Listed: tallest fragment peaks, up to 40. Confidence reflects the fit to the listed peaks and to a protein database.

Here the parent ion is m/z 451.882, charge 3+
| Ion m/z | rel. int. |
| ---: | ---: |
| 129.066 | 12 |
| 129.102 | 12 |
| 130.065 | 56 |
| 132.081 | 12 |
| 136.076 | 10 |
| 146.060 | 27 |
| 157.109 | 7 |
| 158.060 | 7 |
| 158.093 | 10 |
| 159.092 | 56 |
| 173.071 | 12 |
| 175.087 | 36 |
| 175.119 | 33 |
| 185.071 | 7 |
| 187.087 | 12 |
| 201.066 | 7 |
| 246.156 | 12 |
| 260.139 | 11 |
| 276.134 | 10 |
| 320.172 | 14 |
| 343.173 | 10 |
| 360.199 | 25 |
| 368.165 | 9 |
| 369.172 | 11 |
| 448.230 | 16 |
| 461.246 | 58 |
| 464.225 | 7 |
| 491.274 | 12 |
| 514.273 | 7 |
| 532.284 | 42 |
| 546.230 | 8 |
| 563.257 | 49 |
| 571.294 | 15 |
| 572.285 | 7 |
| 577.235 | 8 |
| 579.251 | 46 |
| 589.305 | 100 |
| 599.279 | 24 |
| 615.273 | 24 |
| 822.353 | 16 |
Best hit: RYQDW[+15.9949]GATNAR
P(correct): 0.75
Observed mass: 1352.624 Da
Ion assignments: 175.119: y_1, 246.156: y_2, 360.199: y_3, 461.246: y_4, 532.284: y_5, 589.305: y_6, 320.172: b_2, 448.230: b_3, 563.257: b_4, 822.353: b_6, 157.109: y_1-H2O, 158.093: y_1-NH3, 343.173: y_3-NH3, 514.273: y_5-H2O, 571.294: y_6-H2O, 546.230: b_4-NH3, 129.066: internal GA, 136.076: imm(Y), 159.092: imm(W)

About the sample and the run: The sample is from Homo sapiens. The sample: material: lens fiber cells; extract: urea-insoluble fraction; lens region: outer nucleus. Proteolysis: trypsin. Acquisition details: instrument Q Exactive, fragmentation HCD.